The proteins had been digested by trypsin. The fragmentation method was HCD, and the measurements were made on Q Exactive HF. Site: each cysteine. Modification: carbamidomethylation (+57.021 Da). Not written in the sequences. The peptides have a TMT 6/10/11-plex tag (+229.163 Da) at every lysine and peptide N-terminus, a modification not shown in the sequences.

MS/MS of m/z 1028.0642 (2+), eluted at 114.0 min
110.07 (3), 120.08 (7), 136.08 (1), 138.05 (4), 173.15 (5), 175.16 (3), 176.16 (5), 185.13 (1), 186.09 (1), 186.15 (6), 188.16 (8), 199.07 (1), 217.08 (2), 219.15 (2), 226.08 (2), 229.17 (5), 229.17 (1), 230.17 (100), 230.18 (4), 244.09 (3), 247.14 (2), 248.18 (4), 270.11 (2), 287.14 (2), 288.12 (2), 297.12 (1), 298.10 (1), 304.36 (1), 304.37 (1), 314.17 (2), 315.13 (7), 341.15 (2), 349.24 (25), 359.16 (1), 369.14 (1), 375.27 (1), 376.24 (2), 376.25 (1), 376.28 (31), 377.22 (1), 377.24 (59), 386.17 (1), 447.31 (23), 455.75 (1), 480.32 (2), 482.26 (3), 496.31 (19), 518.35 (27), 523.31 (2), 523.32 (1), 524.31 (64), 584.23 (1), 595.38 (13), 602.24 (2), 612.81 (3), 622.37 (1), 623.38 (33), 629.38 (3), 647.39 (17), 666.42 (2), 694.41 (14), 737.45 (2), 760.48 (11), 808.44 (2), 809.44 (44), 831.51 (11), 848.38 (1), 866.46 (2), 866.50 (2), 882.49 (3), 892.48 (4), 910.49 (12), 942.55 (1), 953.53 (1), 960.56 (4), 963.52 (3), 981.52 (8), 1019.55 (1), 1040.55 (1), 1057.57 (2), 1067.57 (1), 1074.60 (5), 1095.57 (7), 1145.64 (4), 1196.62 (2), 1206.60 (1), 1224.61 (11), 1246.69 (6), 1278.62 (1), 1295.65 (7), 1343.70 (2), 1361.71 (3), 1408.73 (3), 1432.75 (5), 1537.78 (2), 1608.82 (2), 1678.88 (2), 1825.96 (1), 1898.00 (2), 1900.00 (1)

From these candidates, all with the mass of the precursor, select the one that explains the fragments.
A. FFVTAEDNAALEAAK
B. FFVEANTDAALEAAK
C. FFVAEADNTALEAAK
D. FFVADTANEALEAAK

D (FFVADTANEALEAAK). Matched b and y ion counts: 16 for A, 16 for B, 18 for C and 26 for D.

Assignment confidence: very strong
Peak labels:
- y1, 376.28
- y2, 447.31
- y3, 518.35
- y4, 647.39
- y5, 760.48
- y6, 831.51
- y7, 960.56
- y8, 1074.60
- y9, 1145.64
- y10, 1246.69
- y11, 1361.71
- y12, 1432.75
- y14, 1678.88
- b1, 377.24
- b2, 524.31
- b3, 623.38
- b4, 694.41
- b5, 809.44
- b6, 910.49
- b7, 981.52
- b8, 1095.57
- b9, 1224.61
- b10, 1295.65
- b11, 1408.73
- b12, 1537.78
- b13, 1608.82
- y4-H2O, 629.38
- y7-H2O, 942.55
- y8-NH3, 1057.57
- y11-H2O, 1343.70
- b6-H2O, 892.48
- b7-H2O, 963.52
- b9-H2O, 1206.60
- b10-NH3, 1278.62
- a1, 349.24
- a2, 496.31
- a3, 595.38
- a4, 666.42
- a6, 882.49
- a7, 953.53
- a8, 1067.57
- a9, 1196.62
- precursor-NH3²⁺, 1019.55
- int. AL, 185.13
- int. AN, 186.09
- int. DT-H2O, 199.07
- int. DT, 217.08
- int. FV-CO, 219.15
- int. NE-H2O, 226.08
- int. NE, 244.09
- int. FV, 247.14
- int. ADT-H2O, 270.11
- int. TAN, 287.14
- int. ADT, 288.12
- int. ANE-H2O, 297.12
- int. EAL, 314.17
- int. ANE, 315.13
- int. ADTA, 359.16
- int. ANEA, 386.17
- imm. F, 120.08
- intact tag, 230.17